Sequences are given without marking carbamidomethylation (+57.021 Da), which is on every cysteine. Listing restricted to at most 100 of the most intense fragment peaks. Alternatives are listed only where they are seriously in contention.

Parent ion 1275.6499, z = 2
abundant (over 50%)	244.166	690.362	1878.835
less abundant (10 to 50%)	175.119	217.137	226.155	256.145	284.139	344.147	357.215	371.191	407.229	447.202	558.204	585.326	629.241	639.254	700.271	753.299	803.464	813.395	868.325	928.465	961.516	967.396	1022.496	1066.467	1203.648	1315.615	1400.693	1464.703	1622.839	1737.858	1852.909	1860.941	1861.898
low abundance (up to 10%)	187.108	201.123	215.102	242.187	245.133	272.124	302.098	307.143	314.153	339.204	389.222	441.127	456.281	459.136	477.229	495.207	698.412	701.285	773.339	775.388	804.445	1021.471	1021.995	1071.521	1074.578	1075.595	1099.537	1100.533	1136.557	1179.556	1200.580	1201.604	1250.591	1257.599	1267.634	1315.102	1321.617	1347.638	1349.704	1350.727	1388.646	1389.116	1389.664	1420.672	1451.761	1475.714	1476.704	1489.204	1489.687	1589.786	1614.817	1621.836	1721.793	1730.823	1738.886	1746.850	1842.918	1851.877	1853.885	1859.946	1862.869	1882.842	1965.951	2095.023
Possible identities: {"LKDVELDDGNTFQ[Deamidated]ISALPWYPK": "more likely than not"}
Measured neutral mass: 2549.285 Da
Matched peaks: 226.16 y2-H2O, 242.19 b2, 244.17 y2, 339.20 b3-H2O, 344.15 DVE internal, 357.22 b3, 389.22 y3-H2O, 407.23 y3, 447.20 PWY internal, 456.28 b4, 585.33 b5, 690.36 y5, 698.41 b6, 803.46 y6, 928.47 b8, 961.52 y8, 1074.58 y9, 1099.54 b10, 1100.53 b10 13C, 1200.58 b11, 1203.65 y10, 1347.64 b12, 1350.73 y11, 1451.76 y12, 1476.70 b13, 1589.79 b14, 1622.84 y14, 1730.82 b16-NH3, 1737.86 y15, 1842.92 b17-H2O, 1852.91 y16, 1860.94 b17, 1965.95 y17, 2095.02 y18

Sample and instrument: Organism(s): Dreissena polymorpha. The proteins underwent trypsin digestion. Measurements were performed with Q Exactive as the instrument.